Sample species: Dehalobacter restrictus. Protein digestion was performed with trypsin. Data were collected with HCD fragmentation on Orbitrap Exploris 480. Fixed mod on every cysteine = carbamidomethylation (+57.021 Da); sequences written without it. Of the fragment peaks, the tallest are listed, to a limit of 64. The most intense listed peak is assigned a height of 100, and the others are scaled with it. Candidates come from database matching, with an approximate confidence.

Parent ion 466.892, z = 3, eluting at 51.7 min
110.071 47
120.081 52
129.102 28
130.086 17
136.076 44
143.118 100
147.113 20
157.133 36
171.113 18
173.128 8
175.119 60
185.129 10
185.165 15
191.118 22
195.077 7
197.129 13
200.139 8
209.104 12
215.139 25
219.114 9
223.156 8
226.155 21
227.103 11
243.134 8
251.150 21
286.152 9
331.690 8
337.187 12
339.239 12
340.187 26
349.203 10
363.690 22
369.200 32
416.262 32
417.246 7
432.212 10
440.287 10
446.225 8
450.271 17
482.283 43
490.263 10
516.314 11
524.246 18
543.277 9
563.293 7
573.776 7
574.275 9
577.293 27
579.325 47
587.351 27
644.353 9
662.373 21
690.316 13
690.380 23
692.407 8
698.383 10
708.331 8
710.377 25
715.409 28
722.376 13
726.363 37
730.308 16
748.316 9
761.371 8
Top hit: GLQEMNPM(ox)LGHR [moderate, 80%] / GLQEM(ox)NPMLGHR [very low, 5%]
Precursor neutral mass: 1397.654 Da
Identified fragments for the leading candidate:
imm(H): 110.071
a2: 143.118
b2: 171.113
y1: 175.119
y6-CH4SO(2+): 331.690
y6(2+): 363.690
y3: 369.200
y4: 482.283
y6-CH4SO: 662.373
Likely co-fragmented peptide: LHTGDPSIYGAIR/3 at m/z 467.25, with b2 251.150, y4 416.262, b5 524.246, y5 579.325, y6 692.407, b7 708.331